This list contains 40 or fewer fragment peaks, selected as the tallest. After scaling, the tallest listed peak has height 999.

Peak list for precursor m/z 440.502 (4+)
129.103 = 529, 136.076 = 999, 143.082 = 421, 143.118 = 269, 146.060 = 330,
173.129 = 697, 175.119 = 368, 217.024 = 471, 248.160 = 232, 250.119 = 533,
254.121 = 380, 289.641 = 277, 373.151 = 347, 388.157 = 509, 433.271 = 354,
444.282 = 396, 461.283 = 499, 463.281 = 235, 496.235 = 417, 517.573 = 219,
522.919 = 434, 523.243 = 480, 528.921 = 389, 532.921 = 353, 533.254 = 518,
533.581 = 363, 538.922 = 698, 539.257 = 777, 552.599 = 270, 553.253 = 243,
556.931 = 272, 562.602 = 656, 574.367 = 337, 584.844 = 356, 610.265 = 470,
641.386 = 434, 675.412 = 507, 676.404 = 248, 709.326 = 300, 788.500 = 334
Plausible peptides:
1. NYSLIDKHLTLSARK | almost certain
Monoisotopic mass: 1757.9788 Da; Share of listed intensity explained: 28%; Backbone bonds with an ion: 7 of 14; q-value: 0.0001; Precursor neutral mass: 1757.979 Da
Labelled peaks: y1-H2O = 129.103; imm(Y) = 136.076; a2 = 250.119; y4 = 461.283; y8²⁺ = 463.281; y5 = 574.367; y10²⁺ = 584.844; y11²⁺ = 641.386; y6 = 675.412; y7 = 788.500

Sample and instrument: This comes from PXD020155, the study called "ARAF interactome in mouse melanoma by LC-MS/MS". Taxon: Mus musculus. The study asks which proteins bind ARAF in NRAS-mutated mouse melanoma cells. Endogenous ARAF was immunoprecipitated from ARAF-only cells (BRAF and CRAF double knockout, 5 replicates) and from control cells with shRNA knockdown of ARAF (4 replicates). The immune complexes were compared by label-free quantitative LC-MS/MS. Sample conditions: strain: NRAS-mutated mouse melanoma cells; material: cultured melanoma cells; medium: HAM F-12 with 10% fetal bovine serum; extract: anti-ARAF immunoprecipitation, on-bead tryptic digest. The protease used was trypsin. How were the spectra acquired? On Q Exactive HF-X, using HCD.